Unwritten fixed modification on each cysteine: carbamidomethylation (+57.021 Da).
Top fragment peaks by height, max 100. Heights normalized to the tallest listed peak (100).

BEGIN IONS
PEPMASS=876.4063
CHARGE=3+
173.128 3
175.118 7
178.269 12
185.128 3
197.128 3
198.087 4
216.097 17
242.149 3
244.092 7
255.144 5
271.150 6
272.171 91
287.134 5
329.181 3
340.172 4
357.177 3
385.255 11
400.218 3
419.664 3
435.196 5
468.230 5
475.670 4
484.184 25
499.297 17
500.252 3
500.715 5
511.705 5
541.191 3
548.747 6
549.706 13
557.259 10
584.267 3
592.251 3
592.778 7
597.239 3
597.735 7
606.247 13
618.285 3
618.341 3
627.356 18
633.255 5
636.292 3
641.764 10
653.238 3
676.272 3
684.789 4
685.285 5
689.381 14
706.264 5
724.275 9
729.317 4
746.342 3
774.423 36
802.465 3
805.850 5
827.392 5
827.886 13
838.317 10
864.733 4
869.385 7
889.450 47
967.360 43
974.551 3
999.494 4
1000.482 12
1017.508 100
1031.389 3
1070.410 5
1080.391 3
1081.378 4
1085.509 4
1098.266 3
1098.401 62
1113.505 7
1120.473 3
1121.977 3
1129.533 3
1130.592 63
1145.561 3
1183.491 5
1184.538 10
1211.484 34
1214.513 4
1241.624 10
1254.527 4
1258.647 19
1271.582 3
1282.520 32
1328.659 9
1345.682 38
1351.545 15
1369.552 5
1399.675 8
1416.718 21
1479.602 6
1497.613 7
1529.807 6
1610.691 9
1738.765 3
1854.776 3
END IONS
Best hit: RNS[Phospho]QSANEMLASQIQDFQNIPR
Conf.: 95%
Mods: phosphorylation on S3; Chemical formula: C105H172N35O40PS; Explained intensity: 89%; Cleavages seen: 18 of 21; Observed mass: 2626.197 Da; Order not fixed by the main ion series: R1-N2, S3-S5
Peak labels: y1 at 175.118 | int. LA at 185.128 | int. QS-H2O at 198.087 | int. QS at 216.097 | int. QI at 242.149 | int. NE at 244.092 | y2-NH3 at 255.144 | b2 at 271.150 | y2 at 272.171 | int. QSA at 287.134 | int. SQI at 329.181 | b3-H3PO4 at 340.172 | int. IQD at 357.177 | y3 at 385.255 | int. LASQ at 400.218 | b7^2 at 419.664 | b8-H3PO4^2 at 435.196 | b4-H3PO4 at 468.230 | b8-NH3^2 at 475.670 | b8^2 at 484.184 | y4 at 499.297 | y8-H2O^2 at 500.252 | b9-H3PO4^2 at 500.715 | b9-NH3^2 at 541.191 | b9^2 at 549.706 | b10-H3PO4^2 at 557.259 | b11-H3PO4^2 at 592.778 | b10-H2O^2 at 597.239 | b10-NH3^2 at 597.735 | b10^2 at 606.247 | y5 at 627.356 | b11-NH3^2 at 633.255 | b12-H3PO4^2 at 636.292 | b11^2 at 641.764 | b5 at 653.238 | b12-H2O^2 at 676.272 | b12^2 at 685.285 | b6-H2O at 706.264 | b6 at 724.275 | y6 at 774.423 | b14^2 at 805.850 | b7 at 838.317 | b8-H3PO4 at 869.385 | y7 at 889.450 | b8 at 967.360 | y8-H2O at 999.494 | y8-NH3 at 1000.482 | y8 at 1017.508 | a9 at 1070.410 | b9-H2O at 1080.391 | b9-NH3 at 1081.378 | b9 at 1098.401 | b10-H3PO4 at 1113.505 | b19^2 at 1121.977 | b20-H3PO4^2 at 1129.533 | y9 at 1130.592 | a10 at 1183.491 | b11-H3PO4 at 1184.538 | b10 at 1211.484 | y10-NH3 at 1241.624 | a11 at 1254.527 | y10 at 1258.647 | b12-H3PO4 at 1271.582 | b11 at 1282.520 | y11-NH3 at 1328.659 | y11 at 1345.682 | b12-H2O at 1351.545 | b12 at 1369.552 | y12 at 1416.718 | b13-H2O at 1479.602 | b13 at 1497.613 | y13 at 1529.807 | b14 at 1610.691 | b15 at 1738.765

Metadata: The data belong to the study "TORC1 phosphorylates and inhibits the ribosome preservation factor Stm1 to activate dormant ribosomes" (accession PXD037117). The study's record names Saccharomyces cerevisiae and Homo sapiens. Cells lysed in guanidine HCl, reduced, alkylated with chloroacetamide, trypsin digested, C18 desalted, Fe(III)-IMAC phosphopeptide enrichment; EASY-nLC 1200 C18 nanoLC, Orbitrap Fusion Lumos DDA with HCD and Orbitrap MS2. Experimental condition: extract: phosphopeptides (Fe(III)-IMAC enrichment). The instrument used was Orbitrap Fusion Lumos.